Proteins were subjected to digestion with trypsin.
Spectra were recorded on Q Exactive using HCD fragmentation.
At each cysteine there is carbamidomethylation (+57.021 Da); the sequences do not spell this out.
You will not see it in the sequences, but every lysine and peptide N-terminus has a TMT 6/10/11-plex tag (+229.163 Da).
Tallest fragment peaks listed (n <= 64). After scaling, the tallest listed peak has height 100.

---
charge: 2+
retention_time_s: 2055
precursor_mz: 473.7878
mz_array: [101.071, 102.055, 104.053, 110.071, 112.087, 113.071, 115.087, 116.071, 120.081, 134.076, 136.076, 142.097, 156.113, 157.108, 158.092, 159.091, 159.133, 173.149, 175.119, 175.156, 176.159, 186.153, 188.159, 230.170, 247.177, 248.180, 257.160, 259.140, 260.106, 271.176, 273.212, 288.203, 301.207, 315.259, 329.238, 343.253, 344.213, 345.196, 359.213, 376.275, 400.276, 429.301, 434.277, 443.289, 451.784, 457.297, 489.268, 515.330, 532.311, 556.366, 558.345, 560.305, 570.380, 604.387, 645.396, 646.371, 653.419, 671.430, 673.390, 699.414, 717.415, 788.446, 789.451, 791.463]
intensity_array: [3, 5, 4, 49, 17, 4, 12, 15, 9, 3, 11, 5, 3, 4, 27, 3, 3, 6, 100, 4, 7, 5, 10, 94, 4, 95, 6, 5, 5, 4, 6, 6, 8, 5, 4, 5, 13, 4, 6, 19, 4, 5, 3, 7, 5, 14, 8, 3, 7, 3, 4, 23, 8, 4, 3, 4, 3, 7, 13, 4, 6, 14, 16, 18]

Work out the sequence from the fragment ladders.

For precursor m/z 473.7878 and charge 2+: neutral mass 945.561 Da.

With water plus a proton (19.018) as the starting point, the y ladder from the C-terminus reads:
y1 175.119: +156.101 = R
y 515.330: +340.211 = an unresolved gap
y 646.371: +131.041 = M
The whole peptide (MH+) lies 300.20 above the last y ion, matching A with the terminal +229.16

b-ion series, N-terminus onward, starting at 1.007 (a proton):
b1 301.207: +300.200 = A with the terminal +229.16
b3 489.268: +188.061 = a gap that fits G + M, or S + T (order open)
b4 560.305: +71.037 = A
b5 673.390: +113.085 = L/I
Delta (MH+ - H2O - last b): 255.17 = a gap that fits R + V (order open)

From b 489.268, y 515.330 and the neutral mass: 57.02 = G
From b 673.390, y 175.119 and the neutral mass: 99.07 = V

The matched sequence, AMGAIVR, has a theoretical mass of 945.563 Da. Note that the steps do not separate L from I.

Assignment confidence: 98%
Ion assignments:
| m/z | ion |
|---|---|
| 175.119 | y1 |
| 230.170 | tag ion |
| 158.092 | y1-NH3 |
| 560.305 | b4 |
| 112.087 | immonium R-NH3 |
| 673.390 | b5 |
| 301.207 | b1 |
| 489.268 | b3 |
| 532.311 | a4 |
| 273.212 | a1 |
| 257.160 | y2-NH3 |
| 260.106 | internal-MGA |
| 157.108 | y1-H2O |
| 104.053 | immonium M |
| 646.371 | y6 |
| 645.396 | a5 |
| 515.330 | y5 |